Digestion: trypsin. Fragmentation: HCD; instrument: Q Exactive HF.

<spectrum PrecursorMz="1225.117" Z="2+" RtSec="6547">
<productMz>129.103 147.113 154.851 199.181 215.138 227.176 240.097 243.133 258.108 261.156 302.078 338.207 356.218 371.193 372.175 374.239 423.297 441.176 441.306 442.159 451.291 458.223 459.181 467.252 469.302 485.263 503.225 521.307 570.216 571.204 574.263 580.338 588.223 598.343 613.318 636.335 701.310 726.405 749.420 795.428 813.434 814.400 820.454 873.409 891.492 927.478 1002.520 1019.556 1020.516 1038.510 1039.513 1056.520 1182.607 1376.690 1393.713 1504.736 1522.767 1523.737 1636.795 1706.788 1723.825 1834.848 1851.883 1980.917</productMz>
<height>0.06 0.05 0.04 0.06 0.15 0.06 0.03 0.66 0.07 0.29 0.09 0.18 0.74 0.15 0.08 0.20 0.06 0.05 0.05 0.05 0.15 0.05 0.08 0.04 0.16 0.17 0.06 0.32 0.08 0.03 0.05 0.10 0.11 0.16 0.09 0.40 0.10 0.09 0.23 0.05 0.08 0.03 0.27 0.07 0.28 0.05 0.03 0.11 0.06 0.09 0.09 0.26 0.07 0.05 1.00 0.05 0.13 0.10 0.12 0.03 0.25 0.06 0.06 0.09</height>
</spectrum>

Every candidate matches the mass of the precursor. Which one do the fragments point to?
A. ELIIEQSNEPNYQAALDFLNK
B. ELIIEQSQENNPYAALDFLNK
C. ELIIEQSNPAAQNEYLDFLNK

A, peptide ELIIEQSNEPNYQAALDFLNK.

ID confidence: 99%
Identified fragments:
* 129.103 = y1-H2O
* 147.113 = y1
* 199.181 = internal-LI-CO
* 215.138 = a2
* 227.176 = internal-LI
* 240.097 = internal-EQ-H2O
* 243.133 = b2
* 258.108 = internal-EQ
* 261.156 = y2
* 338.207 = b3-H2O
* 356.218 = b3
* 371.193 = internal-IEQ
* 374.239 = y3
* 441.306 = a4
* 451.291 = b4-H2O
* 458.223 = internal-IEQS
* 459.181 = internal-EQSN
* 469.302 = b4
* 503.225 = internal-PNYQ
* 521.307 = y4
* 574.263 = internal-PNYQA
* 580.338 = b5-H2O
* 598.343 = b5
* 636.335 = y5
* 726.405 = b6
* 749.420 = y6
* 795.428 = b7-H2O
* 813.434 = b7
* 820.454 = y7
* 891.492 = y8
* 927.478 = b8
* 1002.520 = y9-NH3
* 1019.556 = y9
* 1038.510 = b9-H2O
* 1039.513 = b9-H2O+i
* 1056.520 = b9
* 1182.607 = y10
* 1376.690 = y12-NH3
* 1393.713 = y12
* 1504.736 = y13-H2O
* 1636.795 = y14
* 1706.788 = y15-NH3
* 1723.825 = y15
* 1834.848 = y16-NH3
* 1851.883 = y16
* 1980.917 = y17